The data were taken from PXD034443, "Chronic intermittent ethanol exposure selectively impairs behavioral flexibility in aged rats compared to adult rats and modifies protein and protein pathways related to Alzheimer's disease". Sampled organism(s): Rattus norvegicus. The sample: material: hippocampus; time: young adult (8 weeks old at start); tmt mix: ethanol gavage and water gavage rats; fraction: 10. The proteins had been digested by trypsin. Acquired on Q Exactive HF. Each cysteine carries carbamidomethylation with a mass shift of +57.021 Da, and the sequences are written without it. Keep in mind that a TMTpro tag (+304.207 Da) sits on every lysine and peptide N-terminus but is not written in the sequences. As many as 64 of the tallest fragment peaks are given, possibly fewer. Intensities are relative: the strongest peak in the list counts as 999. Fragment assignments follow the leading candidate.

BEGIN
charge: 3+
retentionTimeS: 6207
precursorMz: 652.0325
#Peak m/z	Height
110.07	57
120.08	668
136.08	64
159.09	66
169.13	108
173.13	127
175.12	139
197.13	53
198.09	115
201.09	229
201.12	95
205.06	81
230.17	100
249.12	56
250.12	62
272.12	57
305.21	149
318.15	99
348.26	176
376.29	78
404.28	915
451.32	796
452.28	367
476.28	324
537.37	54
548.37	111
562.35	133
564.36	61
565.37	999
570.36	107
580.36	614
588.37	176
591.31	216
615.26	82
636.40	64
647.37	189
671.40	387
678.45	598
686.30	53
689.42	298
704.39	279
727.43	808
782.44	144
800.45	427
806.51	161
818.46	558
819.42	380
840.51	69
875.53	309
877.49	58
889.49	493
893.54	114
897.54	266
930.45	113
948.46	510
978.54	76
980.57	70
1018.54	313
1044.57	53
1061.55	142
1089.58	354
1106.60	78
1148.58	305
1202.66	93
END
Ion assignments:
ion	m/z
y1 +R	175.12
y4 +TSL	476.28
y5 +D	591.31
y6 +L	704.39
y7 +D	819.42
y8 +E	948.46
y9 +L	1061.55
y10 +S	1148.58
b1 +F	452.28
b2 +L	565.37
b3 +L	678.45
b4 +Q	806.51
b5 +S	893.54
y8-H2O	930.45
b5-H2O	875.53
a2	537.37
imm. F	120.08
intact tag	305.21
Ranking: {"FLLQSLEDLDTSLR": 0.99}
Calculated mass: 1953.0743 Da; Precursor mass error: +0.7 ppm; Bonds covered: 11 of 13; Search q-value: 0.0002; Measured neutral mass: 1953.076 Da; Order not shown by the fragments: T11-L13